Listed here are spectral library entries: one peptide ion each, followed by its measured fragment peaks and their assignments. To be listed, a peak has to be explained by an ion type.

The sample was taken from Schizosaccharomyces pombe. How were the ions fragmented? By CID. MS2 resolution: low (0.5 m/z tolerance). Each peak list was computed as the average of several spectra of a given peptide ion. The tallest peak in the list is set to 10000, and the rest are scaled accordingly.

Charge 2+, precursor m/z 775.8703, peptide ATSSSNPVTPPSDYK
	310.30 (251) <y2>
	512.20 (234) <y4>
	548.20 (387) <b6>
	688.40 (524) <y6-H2O>
	689.90 (495) <y13++>
	706.30 (10000) <y6>
	707.40 (1234) <y6 iso1>
	740.30 (240) <y14++>
	744.40 (758) <b8>
	767.00 (799) <p-H2O++>
	807.40 (1356) <y7>
	808.40 (308) <y7 iso1>
	827.40 (2935) <b9-H2O>
	845.50 (2467) <b9>
	846.40 (342) <b9 iso1>
	1003.50 (2561) <y9>
	1004.60 (481) <y9 iso1>
	1117.50 (404) <y10>
	1118.60 (138) <y10 iso1>
	1241.40 (548) <b13>
	1404.70 (235) <b14>
Confidence in the match: 0.99

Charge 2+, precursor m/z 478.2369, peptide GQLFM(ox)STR
	169.20 (668) <b2-NH3>
	175.20 (556) <y1>
	186.00 (1541) <b2>
	299.10 (1171) <b3>
	363.30 (1051) <y3>
	385.80 (1531) <y6++>
	446.20 (1104) <b4>
	468.90 (10000) <p-H2O++>
	510.30 (2031) <y4>
	593.30 (681) <b5>
	657.30 (7554) <y5>
	770.40 (7520) <y6>
	771.40 (1249) <y6 iso1>
Confidence in the match: 0.99

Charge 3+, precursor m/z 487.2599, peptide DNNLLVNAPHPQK
	230.10 (796) <b2>
	344.10 (578) <b3>
	372.30 (550) <y3>
	396.30 (1892) <y7++>
	445.90 (7651) <y8++>
	457.40 (2236) <b4>
	458.20 (615) <b4 iso1>
	476.00 (9038) <b9++>
	502.50 (10000) <y9++>
	559.00 (3850) <y10++>
	570.40 (712) <b5>
	606.10 (975) <y5>
	616.10 (5083) <y11++>
	791.50 (606) <y7>
Confidence in the match: 0.99

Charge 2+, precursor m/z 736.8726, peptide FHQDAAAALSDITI
	233.20 (1181) <y2>
	463.30 (670) <b9++>
	500.30 (913) <a4>
	528.30 (617) <b4>
	530.30 (1033) <y5-H2O>
	548.40 (1713) <y5>
	564.30 (3723) <b11++>
	571.30 (682) <a5>
	599.20 (1252) <b5>
	620.90 (2810) <b12++>
	661.40 (2659) <y6>
	662.50 (5610) <b13-H2O++>
	670.30 (2507) <b6>
	671.50 (8359) <b13++>
	713.30 (760) <a7>
	714.50 (1120) <y7-H2O>
	723.20 (830) <b7-H2O>
	724.40 (922) <b7-NH3>
	727.80 (3101) <p-H2O++>
	803.40 (1031) <y8>
	812.40 (6309) <b8>
	813.40 (1293) <b8 iso1>
	874.50 (715) <y9>
	925.40 (10000) <b9>
	926.50 (2258) <b9 iso1>
	1012.50 (1968) <b10>
	1127.40 (2830) <b11>
	1128.50 (773) <b11 iso1>
	1240.50 (7412) <b12>
	1241.60 (2273) <b12 iso1>
Confidence in the match: 0.99